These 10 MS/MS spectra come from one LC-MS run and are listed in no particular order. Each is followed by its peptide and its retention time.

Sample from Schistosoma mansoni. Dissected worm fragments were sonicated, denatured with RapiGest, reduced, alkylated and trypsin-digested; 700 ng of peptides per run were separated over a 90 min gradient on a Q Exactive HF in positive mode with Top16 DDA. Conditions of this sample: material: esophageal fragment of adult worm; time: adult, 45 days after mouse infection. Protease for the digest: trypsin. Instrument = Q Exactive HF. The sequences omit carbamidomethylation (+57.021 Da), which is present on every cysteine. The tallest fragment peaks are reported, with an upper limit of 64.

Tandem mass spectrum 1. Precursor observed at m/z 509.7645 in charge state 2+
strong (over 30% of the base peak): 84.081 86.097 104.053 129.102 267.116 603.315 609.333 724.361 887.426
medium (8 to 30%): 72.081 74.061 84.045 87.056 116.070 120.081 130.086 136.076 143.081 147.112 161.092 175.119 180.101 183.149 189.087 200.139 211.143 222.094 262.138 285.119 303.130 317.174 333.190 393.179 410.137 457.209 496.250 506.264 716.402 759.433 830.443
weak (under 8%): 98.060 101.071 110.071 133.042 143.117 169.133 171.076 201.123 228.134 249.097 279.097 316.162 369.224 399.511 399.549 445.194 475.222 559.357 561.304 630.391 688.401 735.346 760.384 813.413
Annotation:
  147.112 y1
  262.138 y2
  393.179 y3
  506.264 y4
  603.315 y5
  716.402 y6
  830.443 y7
  189.087 b2
  303.130 b3
  129.102 y1-H2O
  130.086 y1-NH3
  813.413 y7-NH3
  171.076 b2-H2O
  285.119 b3-H2O
  161.092 a2
  457.209 internal PLMD
  74.061 immonium T
  84.081 immonium K-NH3
  86.097 immonium L/I
  87.056 immonium N
  104.053 immonium M
Shortlist: {"STNLPLMDK": 0.99}
Another precursor seems to contribute: MYDLYASR [z=2] - y1 175.119, y3 333.190, b3 410.137, y4 496.250, y5 609.333, y6 724.361, y7 887.426
RT (min): 41.9

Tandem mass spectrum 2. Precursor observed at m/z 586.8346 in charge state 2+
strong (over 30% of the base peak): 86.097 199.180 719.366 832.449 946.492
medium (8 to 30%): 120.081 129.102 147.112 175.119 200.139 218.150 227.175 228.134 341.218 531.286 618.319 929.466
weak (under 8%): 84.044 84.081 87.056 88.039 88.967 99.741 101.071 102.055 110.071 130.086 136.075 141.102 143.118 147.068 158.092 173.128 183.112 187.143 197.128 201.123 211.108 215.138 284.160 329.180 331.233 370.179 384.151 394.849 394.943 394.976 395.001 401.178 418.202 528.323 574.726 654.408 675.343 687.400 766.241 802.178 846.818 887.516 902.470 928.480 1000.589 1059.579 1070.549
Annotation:
  175.119 y1
  418.202 y3
  531.286 y4
  618.319 y5
  719.366 y6
  832.449 y7
  946.492 y8
  1059.579 y9
  227.175 b2
  341.218 b3
  158.092 y1-NH3
  401.178 y3-NH3
  928.480 y8-H2O
  929.466 y8-NH3
  199.180 a2
  173.128 internal SI-CO
  183.112 internal SI-H2O
  187.143 internal IT-CO
  197.128 internal IT-H2O
  200.139 internal LN-CO
  201.123 internal SI
  215.138 internal IT
  228.134 internal LN
  329.180 internal NIT
  84.044 immonium Q-NH3
  86.097 immonium L/I
  87.056 immonium N
  88.039 immonium D
  101.071 immonium Q
Shortlist: {"LLNITSIQDR": 0.99}
RT (min): 49.8

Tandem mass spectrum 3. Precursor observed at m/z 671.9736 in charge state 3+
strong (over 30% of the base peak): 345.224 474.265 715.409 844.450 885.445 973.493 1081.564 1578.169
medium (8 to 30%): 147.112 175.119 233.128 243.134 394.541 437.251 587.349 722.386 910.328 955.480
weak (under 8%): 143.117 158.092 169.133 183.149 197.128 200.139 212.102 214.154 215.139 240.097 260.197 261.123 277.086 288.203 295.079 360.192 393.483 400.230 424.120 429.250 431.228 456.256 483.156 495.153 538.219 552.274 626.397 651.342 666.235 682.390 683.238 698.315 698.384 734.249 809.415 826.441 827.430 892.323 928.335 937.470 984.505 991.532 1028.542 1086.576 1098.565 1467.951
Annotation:
  175.119 y1
  288.203 y2
  345.224 y3
  474.265 y4
  587.349 y5
  715.409 y6
  844.450 y7
  973.493 y8
  1086.576 y9
  483.156 b4
  683.238 b6
  928.335 b9
  158.092 y1-NH3
  456.256 y4-H2O
  698.384 y6-NH3
  826.441 y7-H2O
  827.430 y7-NH3
  955.480 y8-H2O
  910.328 b9-H2O
  197.128 internal TL-H2O
  215.139 internal TL
  243.134 internal LE
  277.086 internal M[Oxidation]E
  295.079 internal M[Oxidation]M[Oxidation]
  424.120 internal M[Oxidation]M[Oxidation]E
  495.153 internal M[Oxidation]M[Oxidation]EA
Shortlist: {"TSM[Oxidation]M[Oxidation]EASGTLEEQLEGIR": 0.99}
Another precursor seems to contribute: YPPVYAVDVYR [z=2] - b2 261.123, y3 437.251, y4 552.274, y5 651.342, y6 722.386, y7 885.445, y9 1081.564
RT (min): 54.4

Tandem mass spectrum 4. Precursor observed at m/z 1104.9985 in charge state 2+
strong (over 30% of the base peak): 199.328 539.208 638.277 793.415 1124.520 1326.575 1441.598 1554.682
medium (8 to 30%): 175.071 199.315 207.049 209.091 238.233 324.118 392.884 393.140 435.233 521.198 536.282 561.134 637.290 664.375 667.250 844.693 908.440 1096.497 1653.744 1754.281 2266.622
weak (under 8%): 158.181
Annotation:
  435.233 y3
  536.282 y4
  664.375 y5
  793.415 y6
  908.440 y7
  1124.520 y9
  1326.575 y11
  1441.598 y12
  1554.682 y13
  1653.744 y14
  209.091 b2-NH3
  324.118 b3-NH3
  539.208 b5-NH3
  637.290 b6-H2O
  638.277 b6-NH3
Shortlist: {"QPDSQVIDSDSEDEKTPYR": 0.99}
RT (min): 34.3

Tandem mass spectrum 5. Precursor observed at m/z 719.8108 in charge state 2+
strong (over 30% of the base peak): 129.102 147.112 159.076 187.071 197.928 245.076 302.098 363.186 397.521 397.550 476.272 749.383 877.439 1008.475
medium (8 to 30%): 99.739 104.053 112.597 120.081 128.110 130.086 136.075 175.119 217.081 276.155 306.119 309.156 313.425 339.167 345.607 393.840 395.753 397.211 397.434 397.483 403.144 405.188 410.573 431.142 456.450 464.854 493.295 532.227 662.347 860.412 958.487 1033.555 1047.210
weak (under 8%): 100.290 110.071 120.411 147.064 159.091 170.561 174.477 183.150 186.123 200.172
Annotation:
  147.112 y1
  276.155 y2
  363.186 y3
  476.272 y4
  662.347 y5
  749.383 y6
  877.439 y7
  1008.475 y8
  187.071 b2
  302.098 b3
  431.142 b4
  129.102 y1-H2O
  130.086 y1-NH3
  860.412 y7-NH3
  159.076 a2
  403.144 a4
  217.081 internal SE
  245.076 internal DE
  104.053 immonium M
  159.091 immonium W
Shortlist: {"DADEMQSWISEK": 0.99}
RT (min): 56.5

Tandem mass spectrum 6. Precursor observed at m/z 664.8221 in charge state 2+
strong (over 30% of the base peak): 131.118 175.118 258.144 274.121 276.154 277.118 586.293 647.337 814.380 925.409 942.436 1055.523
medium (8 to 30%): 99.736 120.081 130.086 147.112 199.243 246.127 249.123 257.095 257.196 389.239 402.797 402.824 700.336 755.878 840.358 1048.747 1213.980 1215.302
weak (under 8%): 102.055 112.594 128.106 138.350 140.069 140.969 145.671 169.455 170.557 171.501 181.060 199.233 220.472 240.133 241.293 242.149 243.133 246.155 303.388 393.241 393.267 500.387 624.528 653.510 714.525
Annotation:
  175.118 y1
  246.155 y2
  586.293 y5
  700.336 y6
  814.380 y7
  942.436 y8
  1055.523 y9
  274.121 b2
  925.409 y8-NH3
  246.127 a2
  242.149 internal IQ
  102.055 immonium E
Shortlist: {"LCIQNNPNEAR": 0.99}
RT (min): 28.7

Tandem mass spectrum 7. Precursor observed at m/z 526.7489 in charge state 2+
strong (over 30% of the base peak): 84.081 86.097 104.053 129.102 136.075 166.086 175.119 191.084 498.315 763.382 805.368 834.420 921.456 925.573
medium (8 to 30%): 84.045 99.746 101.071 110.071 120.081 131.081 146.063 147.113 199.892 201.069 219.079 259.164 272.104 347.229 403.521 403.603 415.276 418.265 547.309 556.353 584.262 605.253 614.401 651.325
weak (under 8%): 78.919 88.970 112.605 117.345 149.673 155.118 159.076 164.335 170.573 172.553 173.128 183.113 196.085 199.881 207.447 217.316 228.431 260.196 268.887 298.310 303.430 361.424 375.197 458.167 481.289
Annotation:
  147.113 y1
  260.196 y2
  347.229 y3
  418.265 y4
  547.309 y5
  763.382 y7
  834.420 y8
  921.456 y9
  219.079 b2
  129.102 y1-H2O
  201.069 b2-H2O
  272.104 b3-H2O
  191.084 a2
  84.045 immonium E-H2O
  84.081 immonium K-NH3
  86.097 immonium L/I
  104.053 immonium M
Shortlist: {"MSASEEASIK": 0.99}
RT (min): 25.9

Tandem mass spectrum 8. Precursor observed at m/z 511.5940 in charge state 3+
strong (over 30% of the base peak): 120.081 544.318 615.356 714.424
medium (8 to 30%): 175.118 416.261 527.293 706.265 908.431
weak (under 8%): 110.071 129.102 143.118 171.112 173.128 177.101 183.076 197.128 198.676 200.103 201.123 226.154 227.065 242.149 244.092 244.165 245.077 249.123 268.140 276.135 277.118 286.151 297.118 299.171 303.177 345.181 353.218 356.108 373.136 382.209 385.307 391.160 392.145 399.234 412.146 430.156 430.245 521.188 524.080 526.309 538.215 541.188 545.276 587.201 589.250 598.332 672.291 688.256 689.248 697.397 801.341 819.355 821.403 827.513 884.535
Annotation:
  175.118 y1
  303.177 y2
  416.261 y3
  544.318 y4
  615.356 y5
  714.424 y6
  827.513 y7
  884.535 y8
  277.118 b2
  392.145 b3
  521.188 b4
  706.265 b6
  819.355 b7
  286.151 y2-NH3
  399.234 y3-NH3
  526.309 y4-H2O
  527.293 y4-NH3
  598.332 y5-NH3
  697.397 y6-NH3
  688.256 b6-H2O
  689.248 b6-NH3
  801.341 b7-H2O
  249.123 a2
  143.118 internal GL-CO
  171.112 internal GL
  200.103 internal AQ
  227.065 internal ED-H2O
  242.149 internal QL
  245.077 internal ED
  299.171 internal QGL
  373.136 internal DEQ
  430.156 internal DEQG
  120.081 immonium F
Shortlist: {"FEDEQGLVAQLQR": 0.99}
RT (min): 54.8

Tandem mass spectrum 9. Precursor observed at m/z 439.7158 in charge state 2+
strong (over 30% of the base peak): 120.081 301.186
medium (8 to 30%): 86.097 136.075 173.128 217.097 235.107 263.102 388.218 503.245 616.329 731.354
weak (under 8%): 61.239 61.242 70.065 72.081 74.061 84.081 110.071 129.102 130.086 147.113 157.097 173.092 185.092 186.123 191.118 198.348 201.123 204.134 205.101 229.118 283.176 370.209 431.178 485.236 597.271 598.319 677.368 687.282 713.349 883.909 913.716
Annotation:
  147.113 y1
  204.134 y2
  301.186 y3
  388.218 y4
  503.245 y5
  616.329 y6
  731.354 y7
  263.102 b2
  129.102 y1-H2O
  130.086 y1-NH3
  186.123 y2-H2O
  283.176 y3-H2O
  370.209 y4-H2O
  485.236 y5-H2O
  598.319 y6-H2O
  713.349 y7-H2O
  235.107 a2
  157.097 internal SP-CO
  185.092 internal SP
  201.123 internal DL-CO
  229.118 internal DL
  431.178 internal DLDS
  70.065 immonium P
  84.081 immonium K-NH3
  86.097 immonium L/I
  120.081 immonium F
Shortlist: {"FDLDSPGK": 0.99}
RT (min): 37.6

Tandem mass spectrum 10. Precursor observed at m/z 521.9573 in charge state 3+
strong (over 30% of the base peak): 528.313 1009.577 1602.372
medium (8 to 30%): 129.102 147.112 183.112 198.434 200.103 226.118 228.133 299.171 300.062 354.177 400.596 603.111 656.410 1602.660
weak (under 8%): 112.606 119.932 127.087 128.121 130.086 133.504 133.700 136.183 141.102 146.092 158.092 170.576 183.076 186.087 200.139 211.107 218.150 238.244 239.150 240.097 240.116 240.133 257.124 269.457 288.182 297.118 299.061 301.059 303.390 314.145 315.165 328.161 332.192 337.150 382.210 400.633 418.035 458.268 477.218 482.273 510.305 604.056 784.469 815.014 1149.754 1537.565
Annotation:
  147.112 y1
  218.150 y2
  332.192 y3
  528.313 y5
  656.410 y6
  784.469 y7
  1009.577 y9
  228.133 b2
  299.171 b3
  129.102 y1-H2O
  130.086 y1-NH3
  315.165 y3-NH3
  211.107 b2-NH3
  200.139 a2
  158.092 internal NA-CO
  186.087 internal NA
  200.103 internal AQ
  226.118 internal QP
  257.124 internal QQ
  314.145 internal NAQ
  328.161 internal AQQ
  354.177 internal QQP
  382.210 internal PVNA
  482.273 internal PQQK
Shortlist: {"LNAQQPQQKPVNAK": 0.99}
RT (min): 19.7